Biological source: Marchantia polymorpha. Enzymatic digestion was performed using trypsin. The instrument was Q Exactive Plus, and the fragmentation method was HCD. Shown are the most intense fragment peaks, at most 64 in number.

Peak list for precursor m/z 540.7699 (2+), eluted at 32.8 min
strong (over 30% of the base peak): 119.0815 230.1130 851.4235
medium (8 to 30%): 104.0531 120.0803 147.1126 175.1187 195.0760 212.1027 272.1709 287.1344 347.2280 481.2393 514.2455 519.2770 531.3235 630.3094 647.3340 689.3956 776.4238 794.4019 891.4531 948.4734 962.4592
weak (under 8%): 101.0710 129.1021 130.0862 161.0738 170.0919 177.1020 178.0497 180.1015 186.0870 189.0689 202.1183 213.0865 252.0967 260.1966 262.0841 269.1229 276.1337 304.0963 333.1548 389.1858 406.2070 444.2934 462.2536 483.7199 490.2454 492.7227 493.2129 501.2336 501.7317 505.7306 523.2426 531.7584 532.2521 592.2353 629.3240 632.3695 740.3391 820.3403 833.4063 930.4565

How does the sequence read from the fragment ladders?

From precursor m/z 540.7699 and charge 2+, the neutral mass comes to 1079.525 Da.

y series read C-terminus first; origin at water plus a proton (19.018):
y1 147.1126: +128.0948 = K
y2 260.1966: +113.0840 = L/I
y3 347.2280: +87.0314 = S
y4 462.2536: +115.0256 = D
y5 519.2770: +57.0234 = G
y6 647.3340: +128.0570 = Q
y7 794.4019: +147.0679 = F
y8 851.4235: +57.0216 = G
From the last y ion to the intact peptide (MH+): 229.11 = a gap (could be Q + T, in either order)

b series, reading in from the N-terminus, initial value a proton (1.007):
b2 230.1130: +229.1057 = a gap (could be Q + T, in either order)
b3 287.1344: +57.0214 = G

Putting the steps together: (229.1057 Da)GFQGDSLK. This is not a full sequence. I and L are not distinguished.

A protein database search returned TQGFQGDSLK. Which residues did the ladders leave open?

TQ weighs 229.106, for the gap of 229.1057.
Whole peptide: calculated 1079.525 Da, measured 1079.525.

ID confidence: 99%
Peak assignments: y8 851.42; b2 230.11; y5 519.28; y6 647.33; y3 347.23; y1 147.11; y9-H2O²⁺ 481.24; y7 794.40; y6-NH3 630.31; b3 287.13; b2-H2O 212.10; y9-NH3 962.46; imm. F 120.08; y1-H2O 129.10; y1-NH3 130.09; a2 202.12; imm. Q 101.07; precursor-H2O²⁺ 531.76; y8-H2O 833.41; b2-NH3 213.09; y4 462.25; int(QGF) 333.15; int(QG) 186.09; y2 260.20; precursor-NH3²⁺ 532.25; int(FQ) 276.13; y9²⁺ 490.25; y6-H2O 629.32; b3-H2O 269.12
Apparently also in the isolation window: MGDSGTSGVLR, 2+, precursor 540.26. Ions: y1 175.12; b2 189.07; b3 304.10; y4 444.29; y5 531.32; y6 632.37; y7 689.40; y8 776.42; y9 891.45; y10 948.47